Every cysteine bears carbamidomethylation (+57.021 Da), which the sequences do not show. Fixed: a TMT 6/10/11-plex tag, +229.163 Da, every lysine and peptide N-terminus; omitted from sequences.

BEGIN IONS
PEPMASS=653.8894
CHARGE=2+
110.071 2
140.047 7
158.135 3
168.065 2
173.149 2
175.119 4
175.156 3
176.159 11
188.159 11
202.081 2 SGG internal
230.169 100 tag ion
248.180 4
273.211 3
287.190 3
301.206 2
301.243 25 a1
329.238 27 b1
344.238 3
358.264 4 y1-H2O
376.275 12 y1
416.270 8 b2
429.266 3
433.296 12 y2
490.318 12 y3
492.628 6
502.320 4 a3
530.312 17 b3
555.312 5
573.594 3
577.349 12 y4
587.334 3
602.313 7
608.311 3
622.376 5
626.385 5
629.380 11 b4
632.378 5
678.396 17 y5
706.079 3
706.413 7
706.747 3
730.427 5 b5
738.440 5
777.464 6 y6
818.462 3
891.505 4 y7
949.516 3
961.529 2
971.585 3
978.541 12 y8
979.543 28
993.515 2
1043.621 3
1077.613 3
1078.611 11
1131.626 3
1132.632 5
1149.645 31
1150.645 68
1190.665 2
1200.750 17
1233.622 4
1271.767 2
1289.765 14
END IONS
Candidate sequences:
1. VSNVTSGGK [very high, 99%]
Mods: only the fixed ones
Formula: C50[13C]8H101N13[15N]2O18
Monoisotopic mass: 1305.7658 Da
Mass error: -1.2 ppm
Bond coverage: 8 of 8
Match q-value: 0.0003
Organism: Nematostella vectensis
Observed mass: 1305.764 Da
Stretches of unproven order: none

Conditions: Source organism: Nematostella vectensis. The sample: material: decellularized mesoglea (extracellular matrix). Digestion of the proteins employed trypsin. Data acquired on Q Exactive.